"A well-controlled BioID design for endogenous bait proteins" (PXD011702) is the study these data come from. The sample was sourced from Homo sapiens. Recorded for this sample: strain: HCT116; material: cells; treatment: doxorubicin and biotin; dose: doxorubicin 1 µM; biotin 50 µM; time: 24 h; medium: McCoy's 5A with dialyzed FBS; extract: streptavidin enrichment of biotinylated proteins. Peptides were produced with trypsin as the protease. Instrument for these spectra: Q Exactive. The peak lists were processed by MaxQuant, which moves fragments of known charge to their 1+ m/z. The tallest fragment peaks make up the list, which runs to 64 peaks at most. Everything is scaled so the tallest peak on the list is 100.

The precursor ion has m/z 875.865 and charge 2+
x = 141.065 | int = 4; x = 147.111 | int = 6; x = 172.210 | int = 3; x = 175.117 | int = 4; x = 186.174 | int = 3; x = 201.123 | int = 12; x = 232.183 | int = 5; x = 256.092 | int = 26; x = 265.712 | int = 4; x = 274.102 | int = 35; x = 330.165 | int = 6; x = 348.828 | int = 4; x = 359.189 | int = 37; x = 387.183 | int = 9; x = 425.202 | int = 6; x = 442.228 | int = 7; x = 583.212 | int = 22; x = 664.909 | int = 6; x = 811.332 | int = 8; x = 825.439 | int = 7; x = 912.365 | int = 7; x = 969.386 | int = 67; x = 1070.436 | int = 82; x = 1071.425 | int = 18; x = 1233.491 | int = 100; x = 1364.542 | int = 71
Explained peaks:
y1 +R	175.12
y3 +C[+119.0041]W	583.21
y5 +LD	811.33
y6 +T	912.37
y7 +G	969.39
y8 +T	1070.44
y9 +Y	1233.49
y10 +M	1364.54
b3 +GTD	274.10
b4 +I	387.18
b2-H2O	141.07
b3-H2O	256.09
a4	359.19
TDI internal	330.17
Best hit: GTDIMYTGTLDC[+119.0041]WR (85%)
Modifications: cysteinylation on C12; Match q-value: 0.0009; From protein: ADP/ATP translocase 2 (SLC25A5, P05141); Protein's organism: Homo sapiens; Residues the ladder does not order: G1-D3, L10-D11, C12-W13